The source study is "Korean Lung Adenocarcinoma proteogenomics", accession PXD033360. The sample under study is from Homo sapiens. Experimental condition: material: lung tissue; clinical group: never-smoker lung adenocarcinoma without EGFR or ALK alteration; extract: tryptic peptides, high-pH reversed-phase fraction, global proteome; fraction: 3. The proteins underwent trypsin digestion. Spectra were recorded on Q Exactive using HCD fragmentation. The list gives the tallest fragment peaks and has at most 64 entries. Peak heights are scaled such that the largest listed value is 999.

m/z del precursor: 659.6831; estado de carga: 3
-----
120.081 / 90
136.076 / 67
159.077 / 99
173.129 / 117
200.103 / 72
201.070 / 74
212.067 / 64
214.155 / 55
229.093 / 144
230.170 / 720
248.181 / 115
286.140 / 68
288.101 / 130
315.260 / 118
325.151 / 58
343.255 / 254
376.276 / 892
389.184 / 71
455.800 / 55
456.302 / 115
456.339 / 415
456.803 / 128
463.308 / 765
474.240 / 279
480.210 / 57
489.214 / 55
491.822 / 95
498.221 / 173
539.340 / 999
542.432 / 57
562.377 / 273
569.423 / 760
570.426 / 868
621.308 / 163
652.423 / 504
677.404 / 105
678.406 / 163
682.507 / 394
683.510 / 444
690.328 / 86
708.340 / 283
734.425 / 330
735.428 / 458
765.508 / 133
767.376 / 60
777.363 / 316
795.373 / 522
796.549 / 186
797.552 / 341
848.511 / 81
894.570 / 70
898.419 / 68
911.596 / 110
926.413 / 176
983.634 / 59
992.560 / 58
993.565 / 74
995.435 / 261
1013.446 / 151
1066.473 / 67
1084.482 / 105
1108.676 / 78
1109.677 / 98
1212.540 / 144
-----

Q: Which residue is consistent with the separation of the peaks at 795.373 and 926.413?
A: Peak-to-peak difference 131.040; matches methionine (M), residue mass 131.040.

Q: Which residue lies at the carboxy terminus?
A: It is lysine (K).

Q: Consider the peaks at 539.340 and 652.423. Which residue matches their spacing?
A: Here the gap is 113.083, a match for leucine or isoleucine (L/I) with its residue mass of 113.084.

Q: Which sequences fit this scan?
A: (tmt)-EDFSSMSAQLLYK(tmt) (confidence 0.99)

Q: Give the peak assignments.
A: 120.081 Imm-F; 136.076 Imm-Y; 230.170 tag ion; 376.276 y1; 474.240 b2; 539.340 y2; 621.308 b3; 652.423 y3; 690.328 b4-H2O; 708.340 b4; 765.508 y4; 767.376 a5; 777.363 b5-H2O; 795.373 b5; 898.419 a6; 926.413 b6; 995.435 b7-H2O; 1013.446 b7; 1066.473 b8-H2O; 1084.482 b8; 1212.540 b9

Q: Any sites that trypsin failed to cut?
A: Zero.

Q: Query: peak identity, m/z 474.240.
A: Identity of m/z 474.240: b2 - the first 2 residues (ED), charge 1+.

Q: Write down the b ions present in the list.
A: b2, b3, b4, b5, b6, b7, b8 and b9.